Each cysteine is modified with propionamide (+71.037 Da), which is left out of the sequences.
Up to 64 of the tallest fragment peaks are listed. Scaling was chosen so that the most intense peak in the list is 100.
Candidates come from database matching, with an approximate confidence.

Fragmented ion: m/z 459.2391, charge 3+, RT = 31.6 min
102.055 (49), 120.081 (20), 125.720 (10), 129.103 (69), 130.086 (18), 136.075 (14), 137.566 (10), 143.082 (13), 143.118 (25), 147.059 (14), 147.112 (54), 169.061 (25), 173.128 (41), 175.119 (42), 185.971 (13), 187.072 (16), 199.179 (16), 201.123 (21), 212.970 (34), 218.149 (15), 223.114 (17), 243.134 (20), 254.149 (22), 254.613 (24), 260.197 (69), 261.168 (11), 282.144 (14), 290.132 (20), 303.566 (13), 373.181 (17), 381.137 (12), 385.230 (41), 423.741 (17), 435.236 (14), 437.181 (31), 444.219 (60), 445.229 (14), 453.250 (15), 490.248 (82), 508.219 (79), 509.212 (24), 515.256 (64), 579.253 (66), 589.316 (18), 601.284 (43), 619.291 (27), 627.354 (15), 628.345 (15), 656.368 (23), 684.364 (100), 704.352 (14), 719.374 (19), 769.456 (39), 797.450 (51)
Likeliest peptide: LIRDEGLAAM(ox)DR, very strong, 99%
Modifications: oxidation on M10 | Mass error: +2.1 ppm | Explained intensity: 43% | From protein: Aspartyl/asparaginyl beta-hydroxylase (ASPH, Q28056) | Species: Bos taurus | Observed mass: 1374.695 Da | Stretches of unproven order: L1-G6, M10-D11
Peaks accounted for: y1 175.12, y3 437.18, y4 508.22, y4^2+ 254.61, y5 579.25, y5^2+ 290.13, b6 684.36, b7 797.45, y3-CH4SO 373.18, y4-CH4SO 444.22, y5-CH4SO 515.26, y6-CH4SO 628.35, a2 199.18, a6 656.37, a7 769.46, immonium E 102.06

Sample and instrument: Sample source (organism): Bos taurus. Recorded for this sample: strain: German Holstein; material: kidney cortex and medulla; medium: total mixed ration, 15% crude protein. Proteolytic enzyme: trypsin. Data acquired on Q Exactive HF.